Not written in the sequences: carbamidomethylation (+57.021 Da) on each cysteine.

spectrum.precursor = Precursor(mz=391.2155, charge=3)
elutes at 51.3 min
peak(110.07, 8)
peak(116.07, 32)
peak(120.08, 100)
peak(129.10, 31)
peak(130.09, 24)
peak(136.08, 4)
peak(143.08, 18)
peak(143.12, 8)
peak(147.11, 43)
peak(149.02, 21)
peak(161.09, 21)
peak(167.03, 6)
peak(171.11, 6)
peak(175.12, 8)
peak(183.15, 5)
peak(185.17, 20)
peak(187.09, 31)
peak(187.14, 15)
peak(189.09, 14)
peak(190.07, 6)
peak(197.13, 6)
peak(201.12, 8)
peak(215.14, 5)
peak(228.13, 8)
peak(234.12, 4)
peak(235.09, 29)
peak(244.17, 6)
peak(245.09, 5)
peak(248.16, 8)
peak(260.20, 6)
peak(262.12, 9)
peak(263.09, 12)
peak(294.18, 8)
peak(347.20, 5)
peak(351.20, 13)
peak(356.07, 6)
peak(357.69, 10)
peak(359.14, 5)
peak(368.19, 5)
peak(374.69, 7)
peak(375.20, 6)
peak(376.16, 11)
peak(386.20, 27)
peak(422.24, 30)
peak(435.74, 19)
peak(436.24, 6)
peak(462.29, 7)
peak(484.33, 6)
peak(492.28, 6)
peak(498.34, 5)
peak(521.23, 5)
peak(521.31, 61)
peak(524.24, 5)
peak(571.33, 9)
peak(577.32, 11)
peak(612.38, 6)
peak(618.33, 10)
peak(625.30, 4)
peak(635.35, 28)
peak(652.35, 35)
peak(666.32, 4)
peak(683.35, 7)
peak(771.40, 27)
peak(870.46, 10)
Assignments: 147.11 (y1 +K); 771.40 (y7); 386.20 (y7 2+); 870.46 (y8 +V); 435.74 (y8 2+); 201.12 (b2 +IS); 571.33 (b6); 129.10 (y1-H2O); 130.09 (y1-NH3); 187.09 (y3-NH3 2+)
Candidate peptides:
* ISTVIGPNDQK (prob. 0.60)
Measured neutral mass: 1170.625 Da
Likely also present: MMVAGFK (2+, m/z 392.20): 263.09 (b2); 294.18 (y2); 351.20 (y3); 422.24 (y4); 521.31 (y5); 652.35 (y6)

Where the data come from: The sample was taken from Homo sapiens. The protease here was trypsin. Spectra from LTQ Orbitrap, fragmentation method HCD.